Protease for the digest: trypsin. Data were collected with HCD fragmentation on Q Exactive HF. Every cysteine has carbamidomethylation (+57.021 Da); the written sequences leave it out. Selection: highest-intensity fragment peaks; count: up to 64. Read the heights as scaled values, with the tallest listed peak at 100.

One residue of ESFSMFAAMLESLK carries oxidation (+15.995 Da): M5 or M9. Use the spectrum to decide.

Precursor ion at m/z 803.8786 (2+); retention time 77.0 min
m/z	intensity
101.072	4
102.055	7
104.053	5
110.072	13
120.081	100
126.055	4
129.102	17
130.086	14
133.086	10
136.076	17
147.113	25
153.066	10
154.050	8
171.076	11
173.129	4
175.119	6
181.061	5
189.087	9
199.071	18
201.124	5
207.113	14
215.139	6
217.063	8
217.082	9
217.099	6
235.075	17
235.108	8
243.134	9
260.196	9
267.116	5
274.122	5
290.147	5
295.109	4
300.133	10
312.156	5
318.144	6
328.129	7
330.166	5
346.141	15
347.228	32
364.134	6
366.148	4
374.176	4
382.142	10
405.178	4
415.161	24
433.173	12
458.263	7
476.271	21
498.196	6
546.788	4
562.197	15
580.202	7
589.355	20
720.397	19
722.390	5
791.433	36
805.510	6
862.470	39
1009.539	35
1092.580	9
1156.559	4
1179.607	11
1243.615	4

Ion evidence (y7 at 791.433, y8 at 862.470 and y9 at 1009.539) fits M5, not M9. The position is M5, as in ESFSM[Oxidation]FAAMLESLK.

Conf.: almost certain
Matched peaks: 102.055 is a1, 104.053 is immonium M, 120.081 is immonium F, 129.102 is y1-18, 130.086 is y1-17, 147.113 is y1, 173.129 is int SL-28, 189.087 is a2, 199.071 is b2-18, 201.124 is int SL, 207.113 is int SF-28, 215.139 is int LE-28, 217.063 is int SM[Oxidation]-18, 217.082 is b2, 217.099 is int SF-18, 235.075 is int SM[Oxidation], 235.108 is int SF, 243.134 is int LE, 260.196 is y2, 267.116 is int M[Oxidation]F-28, 274.122 is int AAM, 290.147 is int FAA, 295.109 is int M[Oxidation]F, 312.156 is int LES-18, 330.166 is int LES, 346.141 is b3-18, 347.228 is y3, 364.134 is int FSM[Oxidation]-18, 366.148 is int M[Oxidation]FA, 374.176 is int MLE, 382.142 is int FSM[Oxidation], 433.173 is b4-18, 458.263 is y4-18, 476.271 is y4, 580.202 is b5-18, 589.355 is y5, 720.397 is y6, 791.433 is y7, 862.470 is y8, 1009.539 is y9, 1092.580 is y10-64, 1179.607 is y11-64, 1243.615 is y11